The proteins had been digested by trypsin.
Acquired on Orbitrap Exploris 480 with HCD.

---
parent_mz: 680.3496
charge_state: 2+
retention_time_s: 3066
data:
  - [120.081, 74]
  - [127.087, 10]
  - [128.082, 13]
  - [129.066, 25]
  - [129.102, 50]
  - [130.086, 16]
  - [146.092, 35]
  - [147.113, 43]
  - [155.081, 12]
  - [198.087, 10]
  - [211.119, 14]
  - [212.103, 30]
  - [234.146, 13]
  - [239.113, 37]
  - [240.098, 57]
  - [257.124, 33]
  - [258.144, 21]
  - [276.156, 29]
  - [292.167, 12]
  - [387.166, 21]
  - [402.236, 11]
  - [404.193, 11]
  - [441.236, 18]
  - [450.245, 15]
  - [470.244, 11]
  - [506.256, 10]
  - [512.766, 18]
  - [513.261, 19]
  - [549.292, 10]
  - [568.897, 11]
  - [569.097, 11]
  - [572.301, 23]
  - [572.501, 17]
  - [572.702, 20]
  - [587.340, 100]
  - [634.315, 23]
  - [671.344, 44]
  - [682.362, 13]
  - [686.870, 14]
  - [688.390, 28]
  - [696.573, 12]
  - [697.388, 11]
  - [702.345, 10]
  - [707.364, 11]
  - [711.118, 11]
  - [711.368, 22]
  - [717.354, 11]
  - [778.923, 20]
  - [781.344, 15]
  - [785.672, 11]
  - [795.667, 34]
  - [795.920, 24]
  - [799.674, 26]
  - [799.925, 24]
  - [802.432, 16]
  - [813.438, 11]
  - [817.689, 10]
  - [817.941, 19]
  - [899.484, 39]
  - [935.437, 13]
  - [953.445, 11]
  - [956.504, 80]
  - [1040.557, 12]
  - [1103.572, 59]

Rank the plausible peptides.
QQFGPNTPTIEK [99%]

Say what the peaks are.
y5: 587.34
y9: 956.50
immonium F: 120.08
y10: 1103.57
b2-17: 240.10
y1-18: 129.10
precursor-18^2+: 671.34
y1: 147.11
y8: 899.48
b2-18: 239.11
b2: 257.12
internal-PN: 212.10
y2: 276.16
y6: 688.39
b3-17: 387.17
y2-18: 258.14
y8-18^2+: 441.24
y7: 802.43
y1-17: 130.09
y8^2+: 450.25
internal-GP: 155.08
b9-18: 953.45
y9-17^2+: 470.24
b3: 404.19
internal-GP-28: 127.09

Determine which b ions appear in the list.
b2 and b3.

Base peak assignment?
The ion at m/z 587.340 is y5, corresponding to the last 5 residues (PTIEK), charge 1+.